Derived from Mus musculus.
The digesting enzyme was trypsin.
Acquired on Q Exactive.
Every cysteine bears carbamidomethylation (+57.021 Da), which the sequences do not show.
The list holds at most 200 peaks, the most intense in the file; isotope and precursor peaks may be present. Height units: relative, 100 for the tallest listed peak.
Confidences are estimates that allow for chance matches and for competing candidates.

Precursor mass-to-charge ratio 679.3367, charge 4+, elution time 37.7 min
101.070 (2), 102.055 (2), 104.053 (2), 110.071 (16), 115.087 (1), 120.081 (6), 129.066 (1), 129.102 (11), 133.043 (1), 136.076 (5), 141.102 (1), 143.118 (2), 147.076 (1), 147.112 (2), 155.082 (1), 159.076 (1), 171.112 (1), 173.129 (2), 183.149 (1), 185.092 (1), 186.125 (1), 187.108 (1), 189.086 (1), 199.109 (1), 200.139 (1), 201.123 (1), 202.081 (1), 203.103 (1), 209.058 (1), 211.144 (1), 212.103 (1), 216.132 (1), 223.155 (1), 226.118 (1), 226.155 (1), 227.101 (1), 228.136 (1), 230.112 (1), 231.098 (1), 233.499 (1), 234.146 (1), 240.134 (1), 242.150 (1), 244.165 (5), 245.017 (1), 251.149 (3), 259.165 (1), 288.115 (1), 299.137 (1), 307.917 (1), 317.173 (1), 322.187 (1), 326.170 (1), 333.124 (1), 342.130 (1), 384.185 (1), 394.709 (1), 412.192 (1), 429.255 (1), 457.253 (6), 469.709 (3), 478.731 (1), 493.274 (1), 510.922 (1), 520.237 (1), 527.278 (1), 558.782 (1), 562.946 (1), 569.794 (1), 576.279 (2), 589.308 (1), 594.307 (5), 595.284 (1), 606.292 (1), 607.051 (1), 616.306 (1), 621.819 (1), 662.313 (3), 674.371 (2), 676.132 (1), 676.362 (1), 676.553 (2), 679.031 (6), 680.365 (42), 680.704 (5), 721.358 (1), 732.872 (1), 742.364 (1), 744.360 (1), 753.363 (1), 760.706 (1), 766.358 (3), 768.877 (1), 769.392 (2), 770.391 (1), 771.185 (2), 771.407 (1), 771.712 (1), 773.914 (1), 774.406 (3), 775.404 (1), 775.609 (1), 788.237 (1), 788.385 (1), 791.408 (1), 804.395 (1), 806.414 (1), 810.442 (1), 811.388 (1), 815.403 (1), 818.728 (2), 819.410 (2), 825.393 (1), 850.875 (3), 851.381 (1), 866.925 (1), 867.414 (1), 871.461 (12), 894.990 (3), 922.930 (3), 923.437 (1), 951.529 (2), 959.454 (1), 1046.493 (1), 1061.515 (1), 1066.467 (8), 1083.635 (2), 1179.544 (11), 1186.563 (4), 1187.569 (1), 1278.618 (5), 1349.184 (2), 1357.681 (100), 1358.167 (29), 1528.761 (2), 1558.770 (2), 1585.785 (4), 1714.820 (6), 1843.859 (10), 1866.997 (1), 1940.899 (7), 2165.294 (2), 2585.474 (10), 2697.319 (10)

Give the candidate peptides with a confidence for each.
RNSVHGDGDQLVIHGEEPPFTNAPK
Confidence: secure, 99%

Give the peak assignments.
y(1)+	147.112
y(2)+	244.165
y(7)+	774.406
y(8)+	871.461
y(11)+	1186.563
y(12)++	662.313
y(21)+++	753.363
y(23)+++	815.403
b(4)+	457.253
b(5)+	594.307
b(6)++	326.170
b(7)+	766.358
b(8)++	412.192
b(9)++	469.709
b(10)+	1066.467
b(11)+	1179.544
b(12)+	1278.618
b(14)+	1528.761
b(15)+	1585.785
b(16)+	1714.820
b(17)+	1843.859
b(18)+	1940.899
y(1)-H2O+	129.102
y(2)-H2O+	226.155
a(4)+	429.255
internal-TNAP	384.185
imm. Q	101.070
imm. E	102.055
imm. H	110.071
imm. F	120.081
y(7)+ isotope	775.404
y(11)+ isotope	1187.569

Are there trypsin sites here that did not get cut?
No cut occurred after R1, so the count is 1.

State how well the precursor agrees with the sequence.
Calculated m/z 679.3375 implies an error of -1.2 ppm.

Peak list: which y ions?
y1, y2, y7, y8, y11, y12, y21 and y23.